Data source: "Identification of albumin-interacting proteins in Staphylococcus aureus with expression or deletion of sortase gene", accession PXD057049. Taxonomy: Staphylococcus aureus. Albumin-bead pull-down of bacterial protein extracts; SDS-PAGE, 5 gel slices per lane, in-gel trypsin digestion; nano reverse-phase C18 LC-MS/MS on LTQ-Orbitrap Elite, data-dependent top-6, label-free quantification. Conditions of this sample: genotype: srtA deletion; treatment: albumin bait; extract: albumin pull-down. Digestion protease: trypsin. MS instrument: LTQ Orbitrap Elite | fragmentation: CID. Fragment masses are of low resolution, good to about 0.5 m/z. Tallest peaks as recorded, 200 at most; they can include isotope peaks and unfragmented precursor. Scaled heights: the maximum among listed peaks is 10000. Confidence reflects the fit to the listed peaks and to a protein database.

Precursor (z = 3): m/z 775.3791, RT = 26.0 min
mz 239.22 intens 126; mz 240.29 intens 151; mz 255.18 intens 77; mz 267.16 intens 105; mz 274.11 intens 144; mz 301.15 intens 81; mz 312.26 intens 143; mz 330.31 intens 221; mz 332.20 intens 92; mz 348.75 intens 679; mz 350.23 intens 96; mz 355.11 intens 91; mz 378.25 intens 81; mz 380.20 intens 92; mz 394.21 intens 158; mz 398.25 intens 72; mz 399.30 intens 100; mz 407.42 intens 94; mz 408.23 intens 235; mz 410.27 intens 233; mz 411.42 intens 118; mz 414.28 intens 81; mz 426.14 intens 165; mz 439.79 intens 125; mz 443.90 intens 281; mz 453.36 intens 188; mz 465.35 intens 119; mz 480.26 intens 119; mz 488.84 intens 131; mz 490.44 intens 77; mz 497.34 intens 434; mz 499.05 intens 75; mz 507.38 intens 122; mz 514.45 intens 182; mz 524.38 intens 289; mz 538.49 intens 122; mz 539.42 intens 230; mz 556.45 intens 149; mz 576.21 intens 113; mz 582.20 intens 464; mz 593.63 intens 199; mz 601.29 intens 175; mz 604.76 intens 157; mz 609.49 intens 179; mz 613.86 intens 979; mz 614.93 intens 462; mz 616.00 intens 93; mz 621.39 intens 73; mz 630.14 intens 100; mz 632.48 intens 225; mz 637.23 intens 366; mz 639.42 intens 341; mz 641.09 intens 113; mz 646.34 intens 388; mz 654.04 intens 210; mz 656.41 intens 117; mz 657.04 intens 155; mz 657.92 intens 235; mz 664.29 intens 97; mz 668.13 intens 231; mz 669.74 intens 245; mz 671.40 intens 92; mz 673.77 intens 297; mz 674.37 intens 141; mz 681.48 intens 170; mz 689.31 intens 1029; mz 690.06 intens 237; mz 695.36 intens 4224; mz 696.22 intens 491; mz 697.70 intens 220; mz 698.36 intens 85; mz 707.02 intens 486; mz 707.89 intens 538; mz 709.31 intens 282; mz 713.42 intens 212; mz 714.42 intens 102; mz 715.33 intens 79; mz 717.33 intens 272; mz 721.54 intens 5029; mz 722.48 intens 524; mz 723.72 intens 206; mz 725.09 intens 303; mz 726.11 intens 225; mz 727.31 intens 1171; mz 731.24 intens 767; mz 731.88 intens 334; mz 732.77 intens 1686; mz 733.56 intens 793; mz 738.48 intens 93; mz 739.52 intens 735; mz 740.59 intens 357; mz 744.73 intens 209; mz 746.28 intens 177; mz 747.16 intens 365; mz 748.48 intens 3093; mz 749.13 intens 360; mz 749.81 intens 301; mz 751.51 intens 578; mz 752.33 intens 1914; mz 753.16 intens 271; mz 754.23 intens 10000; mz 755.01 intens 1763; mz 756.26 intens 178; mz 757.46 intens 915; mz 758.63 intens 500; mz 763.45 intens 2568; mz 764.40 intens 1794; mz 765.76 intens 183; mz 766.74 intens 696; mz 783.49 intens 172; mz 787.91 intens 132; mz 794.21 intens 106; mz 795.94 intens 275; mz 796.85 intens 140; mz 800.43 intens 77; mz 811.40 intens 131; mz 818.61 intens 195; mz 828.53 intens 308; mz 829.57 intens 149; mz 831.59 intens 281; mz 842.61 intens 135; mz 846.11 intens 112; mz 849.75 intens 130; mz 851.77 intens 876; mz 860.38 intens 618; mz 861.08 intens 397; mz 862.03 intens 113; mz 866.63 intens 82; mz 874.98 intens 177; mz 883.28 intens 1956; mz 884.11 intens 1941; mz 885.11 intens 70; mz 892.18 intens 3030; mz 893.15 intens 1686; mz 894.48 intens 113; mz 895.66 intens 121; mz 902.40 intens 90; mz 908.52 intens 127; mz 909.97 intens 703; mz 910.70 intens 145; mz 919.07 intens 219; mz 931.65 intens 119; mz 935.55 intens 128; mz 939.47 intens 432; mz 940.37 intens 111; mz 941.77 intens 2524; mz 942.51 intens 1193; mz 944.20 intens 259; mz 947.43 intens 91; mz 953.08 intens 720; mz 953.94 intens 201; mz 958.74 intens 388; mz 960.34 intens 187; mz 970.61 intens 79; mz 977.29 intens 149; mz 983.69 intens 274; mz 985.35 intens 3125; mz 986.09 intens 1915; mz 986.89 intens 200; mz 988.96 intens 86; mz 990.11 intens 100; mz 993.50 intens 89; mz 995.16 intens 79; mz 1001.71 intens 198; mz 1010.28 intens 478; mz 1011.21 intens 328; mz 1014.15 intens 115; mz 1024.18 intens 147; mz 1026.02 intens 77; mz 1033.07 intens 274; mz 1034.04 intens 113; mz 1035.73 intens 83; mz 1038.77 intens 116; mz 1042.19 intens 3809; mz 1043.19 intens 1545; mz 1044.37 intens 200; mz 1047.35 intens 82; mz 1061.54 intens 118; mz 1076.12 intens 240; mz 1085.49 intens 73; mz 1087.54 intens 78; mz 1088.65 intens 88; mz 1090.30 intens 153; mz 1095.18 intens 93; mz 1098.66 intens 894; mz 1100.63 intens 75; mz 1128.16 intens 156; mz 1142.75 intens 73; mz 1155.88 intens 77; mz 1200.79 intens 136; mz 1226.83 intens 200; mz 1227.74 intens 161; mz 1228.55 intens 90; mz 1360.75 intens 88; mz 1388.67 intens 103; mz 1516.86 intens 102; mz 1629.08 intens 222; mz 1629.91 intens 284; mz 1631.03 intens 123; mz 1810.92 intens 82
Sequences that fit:
1. AGINSVQELADKSEADM[Oxidation]M[Oxidation]KVR | 99%
PTMs: oxidation on M17 and oxidation on M18
Elemental formula: C94H162N28O36S2
Calculated mass: 2323.1148 Da
Precursor error: +0.3 ppm
Share of listed intensity explained: 36%
Bond coverage: 11 of 20
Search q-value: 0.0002
Protein: DNA-directed RNA polymerase subunit alpha (rpoA, P66705)
Taxon: Staphylococcus aureus
Order taken from the database: A1-G2, Q7-E8, D11-E14, M17-R21
Matched peaks:
348.75: y5++
707.02: y12++
763.45: y13++
892.18: y15++
941.77: y16++
985.35: y17++
1042.19: y18++
695.36: y18+++
732.77: y19+++
983.69: b10+
721.54: b14++
757.46: b15++
524.38: b6-H2O+
748.48: b15-H2O++
613.86: y10++ or b12++
883.28: y15-H2O++ or y15-NH3++